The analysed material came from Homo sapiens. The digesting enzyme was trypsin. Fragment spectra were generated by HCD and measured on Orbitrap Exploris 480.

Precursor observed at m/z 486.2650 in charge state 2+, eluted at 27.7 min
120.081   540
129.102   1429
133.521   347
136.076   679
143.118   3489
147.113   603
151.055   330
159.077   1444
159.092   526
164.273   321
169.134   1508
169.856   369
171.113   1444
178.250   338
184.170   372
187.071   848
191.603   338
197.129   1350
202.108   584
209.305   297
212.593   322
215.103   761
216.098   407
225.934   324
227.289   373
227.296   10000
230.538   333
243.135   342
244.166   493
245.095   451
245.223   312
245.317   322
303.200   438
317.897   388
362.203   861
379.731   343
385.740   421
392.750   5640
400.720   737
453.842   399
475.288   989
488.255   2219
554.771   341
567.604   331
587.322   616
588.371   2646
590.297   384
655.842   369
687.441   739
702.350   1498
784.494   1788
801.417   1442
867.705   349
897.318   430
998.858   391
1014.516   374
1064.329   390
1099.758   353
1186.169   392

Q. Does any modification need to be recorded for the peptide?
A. Yes; oxidation on M7.

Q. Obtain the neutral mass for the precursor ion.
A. The m/z less the proton mass (1.00728), all multiplied by 2, is 970.515 Da.

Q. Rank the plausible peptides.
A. AVVDVPM[Oxidation]PK
Assignment confidence: 99%

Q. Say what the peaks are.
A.
m/z 129.102: y1-H2O
m/z 143.118: a2
m/z 147.113: y1
m/z 171.113: b2
m/z 244.166: y2
m/z 488.255: y4
m/z 587.322: y5
m/z 702.350: y6
m/z 801.417: y7

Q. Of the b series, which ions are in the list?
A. b2.

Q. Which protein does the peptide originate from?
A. Cell migration-inducing and hyaluronan-binding protein (CEMIP, Q8WUJ3), residues 1189 to 1197.

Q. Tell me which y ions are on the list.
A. y1, y2, y4, y5, y6 and y7.

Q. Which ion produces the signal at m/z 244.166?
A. That peak, m/z 244.166, is y2: the last 2 residues (PK), charge 1+.